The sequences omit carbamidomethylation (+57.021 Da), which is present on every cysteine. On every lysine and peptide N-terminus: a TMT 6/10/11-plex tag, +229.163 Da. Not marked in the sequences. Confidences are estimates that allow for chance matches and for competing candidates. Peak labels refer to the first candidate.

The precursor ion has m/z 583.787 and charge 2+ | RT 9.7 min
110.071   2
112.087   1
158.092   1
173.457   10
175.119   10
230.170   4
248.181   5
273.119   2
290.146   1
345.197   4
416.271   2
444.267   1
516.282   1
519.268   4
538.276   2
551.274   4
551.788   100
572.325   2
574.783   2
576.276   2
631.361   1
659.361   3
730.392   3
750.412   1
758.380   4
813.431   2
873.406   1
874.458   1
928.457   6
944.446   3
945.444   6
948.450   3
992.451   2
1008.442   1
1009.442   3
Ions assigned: y1 = 175.119; y2 = 290.146; b1 = 345.197; b2 = 444.267; b3 = 572.325; b4 = 659.361; b5 = 730.392; b7 = 992.451; y1-NH3 = 158.092; y2-NH3 = 273.119; y7-CH4SO = 758.380; b6-CH4SO = 813.431; b7-CH4SO = 928.457; a2 = 416.271; a4 = 631.361; p-CH4SO++ = 551.788; p-H2O++ = 574.783; Imm-R-NH3 = 112.087; cleaved tag = 230.170
Assignment: DVQSAM[Oxidation]DR
Confidence: firm
Other candidates: none close
Molecular formula: C43[13C]4H80N13[15N]O18S | Calculated monoisotopic mass: 1165.5600 Da | Backbone bonds with an ion: 7 of 7 | Protein: E3 ubiquitin-protein ligase UBR3 (UBR3, Q6ZT12) | Location: 877-884 | Protein's organism: Homo sapiens | Precursor neutral mass: 1165.559 Da

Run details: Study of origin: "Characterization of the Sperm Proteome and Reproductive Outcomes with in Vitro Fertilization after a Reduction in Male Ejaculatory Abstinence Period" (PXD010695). Sample from Homo sapiens. Digestion: trypsin. Instrument: Orbitrap Fusion, HCD.